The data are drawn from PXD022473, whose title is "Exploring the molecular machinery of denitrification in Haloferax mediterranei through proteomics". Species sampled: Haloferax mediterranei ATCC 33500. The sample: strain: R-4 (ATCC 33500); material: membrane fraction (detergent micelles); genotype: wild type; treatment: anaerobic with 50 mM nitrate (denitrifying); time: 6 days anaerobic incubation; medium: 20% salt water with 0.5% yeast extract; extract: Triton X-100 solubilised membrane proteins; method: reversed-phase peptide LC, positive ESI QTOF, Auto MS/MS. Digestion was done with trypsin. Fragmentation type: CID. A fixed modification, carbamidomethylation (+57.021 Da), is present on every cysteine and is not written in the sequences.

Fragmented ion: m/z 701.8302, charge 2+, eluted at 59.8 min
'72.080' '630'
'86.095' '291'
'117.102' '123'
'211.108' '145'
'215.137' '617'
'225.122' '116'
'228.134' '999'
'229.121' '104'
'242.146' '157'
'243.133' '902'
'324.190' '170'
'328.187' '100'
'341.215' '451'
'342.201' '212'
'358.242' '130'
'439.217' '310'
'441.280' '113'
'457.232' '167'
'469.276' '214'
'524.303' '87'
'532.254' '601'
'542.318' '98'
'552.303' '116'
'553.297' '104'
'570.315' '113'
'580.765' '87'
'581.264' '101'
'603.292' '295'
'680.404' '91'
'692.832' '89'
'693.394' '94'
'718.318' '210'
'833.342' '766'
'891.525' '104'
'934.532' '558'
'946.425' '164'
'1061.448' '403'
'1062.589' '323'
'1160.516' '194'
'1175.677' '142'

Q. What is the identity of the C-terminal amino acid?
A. R, that is, arginine.

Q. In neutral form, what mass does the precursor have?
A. 1401.646 Da, calculated as (m/z − 1.00728) × 2.

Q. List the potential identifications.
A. {"ELVDIDDAPMER": "very high, 99%"}

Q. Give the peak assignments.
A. {"72.080": "immonium V", "86.095": "immonium L/I", "215.137": "a2", "225.122": "b2-H2O", "243.133": "b2", "324.190": "b3-H2O", "328.187": "LVD internal", "342.201": "b3", "439.217": "b4-H2O", "457.232": "b4", "532.254": "y4", "542.318": "a5", "552.303": "b5-H2O", "570.315": "b5", "580.765": "y10^2", "581.264": "y10^2 iso1", "603.292": "y5", "692.832": "precursor-H2O^2", "718.318": "y6", "833.342": "y7", "946.425": "y8", "1061.448": "y9", "1160.516": "y10"}

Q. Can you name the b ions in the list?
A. b2, b3, b4 and b5.

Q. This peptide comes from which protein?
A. FAD-dependent oxidoreductase (fixC, I3R5W1), residues 78 to 89.

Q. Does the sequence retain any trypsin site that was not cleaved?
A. It has none.

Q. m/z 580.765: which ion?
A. You are looking at y10^2 at m/z 580.765, which corresponds to the last 10 residues (VDIDDAPMER), charge 2+.